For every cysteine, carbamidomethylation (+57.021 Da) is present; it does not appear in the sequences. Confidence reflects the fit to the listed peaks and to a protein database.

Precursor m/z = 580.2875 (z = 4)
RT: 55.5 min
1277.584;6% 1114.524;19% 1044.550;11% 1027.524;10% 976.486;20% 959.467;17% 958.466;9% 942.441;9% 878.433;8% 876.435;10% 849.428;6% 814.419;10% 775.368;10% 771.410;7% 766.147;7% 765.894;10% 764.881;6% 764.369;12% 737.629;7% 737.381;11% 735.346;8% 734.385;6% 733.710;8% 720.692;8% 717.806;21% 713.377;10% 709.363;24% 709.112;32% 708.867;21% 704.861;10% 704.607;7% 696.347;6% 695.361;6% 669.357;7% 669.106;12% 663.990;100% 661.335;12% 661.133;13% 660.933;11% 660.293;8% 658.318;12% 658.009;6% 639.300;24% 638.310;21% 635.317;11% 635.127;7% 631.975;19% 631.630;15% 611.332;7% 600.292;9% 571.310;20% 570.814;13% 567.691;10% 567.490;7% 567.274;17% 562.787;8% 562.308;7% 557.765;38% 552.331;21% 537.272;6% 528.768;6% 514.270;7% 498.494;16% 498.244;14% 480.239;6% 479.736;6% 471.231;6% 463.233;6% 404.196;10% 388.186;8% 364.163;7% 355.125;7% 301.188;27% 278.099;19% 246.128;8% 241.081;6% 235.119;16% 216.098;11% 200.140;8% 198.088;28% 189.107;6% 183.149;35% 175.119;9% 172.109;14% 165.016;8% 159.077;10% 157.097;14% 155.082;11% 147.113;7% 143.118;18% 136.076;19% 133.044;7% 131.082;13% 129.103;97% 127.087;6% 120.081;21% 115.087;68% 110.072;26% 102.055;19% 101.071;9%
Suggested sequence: ASGIPHEVHIYPGNAHAFMNR (confident)
Chemical formula: C103H152N32O28S
Share of listed intensity explained: 32%
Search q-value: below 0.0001
Peaks accounted for: Imm-E (102.055); Imm-H (110.072); Imm-F (120.081); a2 (131.082); Imm-Y (136.076); b2 (159.077); y1 (175.119); b3-18 (198.088); b3 (216.098); int PHE (364.163); y6^2 (388.186); int PHEV (463.233); y10^2 (557.765); y4 (567.274); int PHEVH (600.292); y5 (638.310); y11^2 (639.300); y17^3 (663.990); int PHEVHI (713.377); y19^3 (720.692); y13^2 (764.369); y6 (775.368); b17^2 (876.435); y15^2 (878.433); y10 (1114.524); y11 (1277.584)

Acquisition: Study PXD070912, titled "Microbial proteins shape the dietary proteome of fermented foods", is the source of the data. The peptides come from proteins digested with trypsin. The measurements used Orbitrap Exploris 480 as the mass spectrometer and HCD for fragmentation.